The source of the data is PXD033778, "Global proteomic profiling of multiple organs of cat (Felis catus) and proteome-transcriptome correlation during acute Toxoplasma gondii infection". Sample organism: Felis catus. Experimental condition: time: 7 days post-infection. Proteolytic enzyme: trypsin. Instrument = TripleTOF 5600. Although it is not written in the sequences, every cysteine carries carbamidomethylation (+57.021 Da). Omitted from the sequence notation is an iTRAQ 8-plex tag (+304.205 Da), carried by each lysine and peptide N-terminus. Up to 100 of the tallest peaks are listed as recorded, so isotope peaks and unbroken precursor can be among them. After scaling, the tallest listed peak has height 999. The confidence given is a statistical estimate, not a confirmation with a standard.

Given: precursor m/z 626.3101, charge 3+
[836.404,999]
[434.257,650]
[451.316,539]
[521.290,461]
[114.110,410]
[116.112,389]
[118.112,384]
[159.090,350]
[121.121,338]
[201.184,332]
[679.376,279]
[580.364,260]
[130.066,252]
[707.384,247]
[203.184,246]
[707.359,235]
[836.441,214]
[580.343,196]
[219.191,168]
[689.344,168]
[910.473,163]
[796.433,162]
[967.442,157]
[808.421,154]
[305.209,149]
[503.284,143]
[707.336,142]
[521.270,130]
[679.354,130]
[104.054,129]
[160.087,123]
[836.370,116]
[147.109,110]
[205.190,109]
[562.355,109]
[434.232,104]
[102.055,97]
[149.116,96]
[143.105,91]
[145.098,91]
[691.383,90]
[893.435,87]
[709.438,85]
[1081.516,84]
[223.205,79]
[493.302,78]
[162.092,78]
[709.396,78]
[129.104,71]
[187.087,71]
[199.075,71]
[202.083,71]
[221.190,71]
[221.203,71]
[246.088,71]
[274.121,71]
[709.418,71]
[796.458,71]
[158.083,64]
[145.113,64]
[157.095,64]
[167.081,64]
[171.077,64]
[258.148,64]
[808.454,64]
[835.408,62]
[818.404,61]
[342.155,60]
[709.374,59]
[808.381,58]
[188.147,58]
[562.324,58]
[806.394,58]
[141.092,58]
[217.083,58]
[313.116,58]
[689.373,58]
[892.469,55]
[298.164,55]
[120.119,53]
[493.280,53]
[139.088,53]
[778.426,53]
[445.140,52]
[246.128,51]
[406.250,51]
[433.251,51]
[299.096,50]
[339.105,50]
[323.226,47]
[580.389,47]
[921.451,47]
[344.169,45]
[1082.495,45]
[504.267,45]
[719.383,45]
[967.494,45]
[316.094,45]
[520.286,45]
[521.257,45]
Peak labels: 451.316 y(1)+ +K | 580.364 y(2)+ +E | 709.396 y(3)+ +E | 796.433 y(4)+ +S | 910.473 y(5)+ +N | 521.257 y(6)++ +M | 434.257 b(1)+ +E | 521.290 b(2)+ +S | 707.359 b(3)+ +W | 836.404 b(4)+ +E | 967.442 b(5)+ +M | 562.355 y(2)-H2O+ | 691.383 y(3)-H2O+ | 778.426 y(4)-H2O+ | 892.469 y(5)-H2O+ | 893.435 y(5)-NH3+ | 503.284 b(2)-H2O+ | 689.344 b(3)-H2O+ | 818.404 b(4)-H2O+ | 406.250 a(1)+ | 493.302 a(2)+ | 679.376 a(3)+ | 246.088 internal MN | 102.055 imm(E) | 104.054 imm(M) | 159.090 imm(W) | 305.209 cleaved tag | 114.110 reporter | 116.112 reporter | 118.112 reporter | 120.119 reporter | 121.121 reporter
Likeliest peptide: ESWEMNSEEK (0.99)
Modifications: only the fixed ones
Intensity explained: 55%
Bond coverage: 9 of 9
From protein: peptidylprolyl isomerase (FKBP4, A0ABI7Z705)
Protein positions: 257-266
Protein's organism: Felis catus